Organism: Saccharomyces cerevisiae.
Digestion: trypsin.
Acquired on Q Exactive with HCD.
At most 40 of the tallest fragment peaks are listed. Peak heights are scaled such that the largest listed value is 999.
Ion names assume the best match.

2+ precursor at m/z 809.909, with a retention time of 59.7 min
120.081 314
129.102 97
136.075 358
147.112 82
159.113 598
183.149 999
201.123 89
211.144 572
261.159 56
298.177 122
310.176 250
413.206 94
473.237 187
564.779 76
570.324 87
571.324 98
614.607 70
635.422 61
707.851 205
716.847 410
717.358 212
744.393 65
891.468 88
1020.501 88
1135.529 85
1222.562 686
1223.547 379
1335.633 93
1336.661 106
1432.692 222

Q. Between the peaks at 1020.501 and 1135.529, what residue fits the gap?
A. The separation is 115.028, consistent with aspartate (D) at residue mass 115.027.

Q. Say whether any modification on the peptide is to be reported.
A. No, none.

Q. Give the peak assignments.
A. imm(F) (120.081); y1-H2O (129.102); imm(Y) (136.075); y1 (147.112); a2 (159.113); int PL-CO (183.149); int LS (201.123); int PL (211.144); int PLS (298.177); y2 (310.176); y3 (473.237); y12-H2O++ (707.851); y12++ (716.847); y6 (744.393); y7 (891.468); y8 (1020.501); y9 (1135.529); y10 (1222.562); y11 (1335.633); y12 (1432.692)

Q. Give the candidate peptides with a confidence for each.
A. SVPLSDEFASLYYK [good]

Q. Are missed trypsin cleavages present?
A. Zero.